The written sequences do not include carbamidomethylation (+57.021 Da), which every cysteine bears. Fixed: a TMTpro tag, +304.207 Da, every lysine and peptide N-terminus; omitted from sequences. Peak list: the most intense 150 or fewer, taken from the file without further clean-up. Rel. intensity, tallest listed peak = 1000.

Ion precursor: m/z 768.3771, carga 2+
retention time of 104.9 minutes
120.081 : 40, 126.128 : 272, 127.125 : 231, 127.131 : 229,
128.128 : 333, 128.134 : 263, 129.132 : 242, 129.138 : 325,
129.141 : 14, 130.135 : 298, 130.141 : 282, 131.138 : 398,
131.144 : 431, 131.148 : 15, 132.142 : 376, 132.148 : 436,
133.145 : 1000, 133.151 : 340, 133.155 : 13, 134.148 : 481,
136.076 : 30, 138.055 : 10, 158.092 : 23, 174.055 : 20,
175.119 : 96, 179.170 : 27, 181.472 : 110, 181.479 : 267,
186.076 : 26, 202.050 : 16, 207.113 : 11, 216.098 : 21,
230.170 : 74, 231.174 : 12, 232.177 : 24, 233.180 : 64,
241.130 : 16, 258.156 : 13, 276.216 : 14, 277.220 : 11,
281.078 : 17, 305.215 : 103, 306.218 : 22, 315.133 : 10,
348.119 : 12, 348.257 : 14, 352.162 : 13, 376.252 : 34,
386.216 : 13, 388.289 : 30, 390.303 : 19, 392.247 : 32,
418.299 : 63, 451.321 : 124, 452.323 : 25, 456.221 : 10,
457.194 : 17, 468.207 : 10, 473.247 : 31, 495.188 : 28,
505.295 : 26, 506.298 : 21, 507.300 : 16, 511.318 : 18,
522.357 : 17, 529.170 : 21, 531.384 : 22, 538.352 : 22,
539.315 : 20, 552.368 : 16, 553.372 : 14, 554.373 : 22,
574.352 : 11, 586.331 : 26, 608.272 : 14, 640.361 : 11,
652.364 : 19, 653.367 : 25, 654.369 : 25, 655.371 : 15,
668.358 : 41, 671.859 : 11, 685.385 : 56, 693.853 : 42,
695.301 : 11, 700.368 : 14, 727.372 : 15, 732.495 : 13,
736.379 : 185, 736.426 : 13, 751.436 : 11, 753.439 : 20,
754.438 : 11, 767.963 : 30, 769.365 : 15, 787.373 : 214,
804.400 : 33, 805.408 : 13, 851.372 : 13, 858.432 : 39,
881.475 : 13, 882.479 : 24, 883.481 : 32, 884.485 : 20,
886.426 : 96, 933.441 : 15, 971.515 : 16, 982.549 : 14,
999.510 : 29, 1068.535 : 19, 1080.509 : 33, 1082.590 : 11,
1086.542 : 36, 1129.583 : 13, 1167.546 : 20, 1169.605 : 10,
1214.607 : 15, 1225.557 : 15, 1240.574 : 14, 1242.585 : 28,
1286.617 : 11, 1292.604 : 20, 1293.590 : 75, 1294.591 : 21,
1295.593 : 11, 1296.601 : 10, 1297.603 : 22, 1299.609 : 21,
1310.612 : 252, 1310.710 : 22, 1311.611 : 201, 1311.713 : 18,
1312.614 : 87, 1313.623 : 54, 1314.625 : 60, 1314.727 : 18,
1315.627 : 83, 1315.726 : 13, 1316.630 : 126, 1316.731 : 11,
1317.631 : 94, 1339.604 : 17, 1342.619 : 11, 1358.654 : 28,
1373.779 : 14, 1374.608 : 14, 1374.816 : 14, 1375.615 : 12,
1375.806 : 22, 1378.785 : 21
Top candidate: SFEW[+31.9898]LSQM[+15.9949]R (confidence 40%)
Measured neutral mass: 1534.740 Da
Explained peaks:
imm(F) 120.081
reporter ion 126.128
reporter ion 127.125
reporter ion 127.131
reporter ion 128.128
reporter ion 128.134
reporter ion 129.132
reporter ion 129.138
reporter ion 129.141
reporter ion 130.135
reporter ion 130.141
reporter ion 131.138
reporter ion 131.144
reporter ion 131.148
reporter ion 132.142
reporter ion 132.148
reporter ion 133.145
reporter ion 133.151
reporter ion 133.155
reporter ion 134.148
y1-NH3+ 158.092
y1+ 175.119
y2-CH4SO+ 258.156
tag ion 305.215
tag ion M+1 306.218
y3-CH4SO+ 386.216
b1+ 392.247
y4-CH4SO+ 473.247
a2+ 511.318
b2+ 539.315
y5-CH4SO+ 586.331
a3+ 640.361
b3+ 668.358
p-CH4SO++ 736.379
y6-CH4SO+ 804.400
y6-CH4SO+ M+1 805.408
y6-NH3+ 851.372
a4+ 858.432
b4+ 886.426
y7-CH4SO+ 933.441
a5+ 971.515
b5+ 999.510
b6-H2O+ 1068.535
y8-CH4SO+ 1080.509
b6+ 1086.542
b7+ 1214.607

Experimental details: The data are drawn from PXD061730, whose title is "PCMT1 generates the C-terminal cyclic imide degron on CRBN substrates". Species in the dataset: Homo sapiens and Mus musculus. Conditions of this sample: run type: fraction series; material: hippocampus; tmt channels: wild type and Crbn knockout mice (4 each); fraction: 4. enzyme=trypsin. Note that the data were acquired on Orbitrap Eclipse with HCD fragmentation.